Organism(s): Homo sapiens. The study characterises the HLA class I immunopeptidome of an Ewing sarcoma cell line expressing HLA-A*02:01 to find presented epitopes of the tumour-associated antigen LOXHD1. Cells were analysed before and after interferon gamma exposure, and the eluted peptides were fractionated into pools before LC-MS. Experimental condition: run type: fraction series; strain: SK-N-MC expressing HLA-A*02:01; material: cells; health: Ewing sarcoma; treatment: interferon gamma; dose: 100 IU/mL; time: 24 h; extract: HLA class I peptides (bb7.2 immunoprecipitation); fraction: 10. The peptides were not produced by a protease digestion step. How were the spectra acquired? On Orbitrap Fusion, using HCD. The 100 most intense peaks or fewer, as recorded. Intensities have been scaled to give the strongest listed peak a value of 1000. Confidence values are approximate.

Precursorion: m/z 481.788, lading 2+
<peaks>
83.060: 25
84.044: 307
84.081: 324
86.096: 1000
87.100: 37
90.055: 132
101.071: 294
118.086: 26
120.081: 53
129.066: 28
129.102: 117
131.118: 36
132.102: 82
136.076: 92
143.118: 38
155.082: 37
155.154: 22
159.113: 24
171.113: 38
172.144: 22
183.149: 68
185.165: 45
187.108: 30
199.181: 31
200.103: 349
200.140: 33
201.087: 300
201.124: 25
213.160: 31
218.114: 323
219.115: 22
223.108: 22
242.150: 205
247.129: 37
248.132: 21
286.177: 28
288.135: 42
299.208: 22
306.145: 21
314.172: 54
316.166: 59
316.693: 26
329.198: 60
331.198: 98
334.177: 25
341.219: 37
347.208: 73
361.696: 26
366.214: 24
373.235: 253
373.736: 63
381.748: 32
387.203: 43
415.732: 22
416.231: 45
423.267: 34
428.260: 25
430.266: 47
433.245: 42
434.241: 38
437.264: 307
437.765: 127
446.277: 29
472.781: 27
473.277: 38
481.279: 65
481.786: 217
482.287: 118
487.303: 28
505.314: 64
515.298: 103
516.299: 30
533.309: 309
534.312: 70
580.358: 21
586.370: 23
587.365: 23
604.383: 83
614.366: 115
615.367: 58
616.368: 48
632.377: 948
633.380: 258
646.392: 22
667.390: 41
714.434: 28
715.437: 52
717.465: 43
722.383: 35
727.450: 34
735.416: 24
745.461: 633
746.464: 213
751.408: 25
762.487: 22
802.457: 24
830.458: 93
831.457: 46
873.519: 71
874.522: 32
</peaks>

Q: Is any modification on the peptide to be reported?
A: No, none.

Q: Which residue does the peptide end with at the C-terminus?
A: A = alanine.

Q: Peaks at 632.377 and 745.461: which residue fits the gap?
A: The residue mass of leucine or isoleucine (L/I) is 113.084, which matches the gap of 113.084.

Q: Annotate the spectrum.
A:
90.055,y1 +A
218.114,y2 +Q
331.198,y3 +I
430.266,y4 +V
200.140,b2 +KA
347.208,b3 +F
434.241,b4 +S
533.309,b5 +V
632.377,b6 +V
316.693,b6++
745.461,b7 +I
373.235,b7++
873.519,b8 +Q
437.264,b8++
200.103,y2-H2O
201.087,y2-NH3
314.172,y3-NH3
329.198,b3-H2O
416.231,b4-H2O
515.298,b5-H2O
614.366,b6-H2O
727.450,b7-H2O
428.260,b8-H2O++
172.144,a2
505.314,a5
604.383,a6
717.465,a7
472.781,precursor-H2O++
473.277,precursor-NH3++
481.786,precursor++
159.113,internal-SV-CO
185.165,internal-VI-CO
187.108,internal-SV
213.160,internal-VI
219.115,internal-AF
242.150,internal-IQ
286.177,internal-SVV
288.135,internal-AFS-H2O
306.145,internal-AFS
316.166,internal-FSV-H2O
334.177,internal-FSV
341.219,internal-VIQ
433.245,internal-FSVV
84.044,immonium Q-NH3
84.081,immonium K-NH3
86.096,immonium L/I
101.071,immonium Q
120.081,immonium F
87.100,immonium L/I isotope
373.736,b7++ isotope
437.765,b8++ isotope
482.287,precursor++ isotope
516.299,b5-H2O isotope
534.312,b5 isotope
615.367,b6-H2O isotope
616.368,b6-H2O 2nd isotope
633.380,b6 isotope
746.464,b7 isotope
874.522,b8 isotope

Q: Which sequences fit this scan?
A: KAFSVVIQA (prob. 0.99)

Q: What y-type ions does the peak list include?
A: y1, y2, y3 and y4.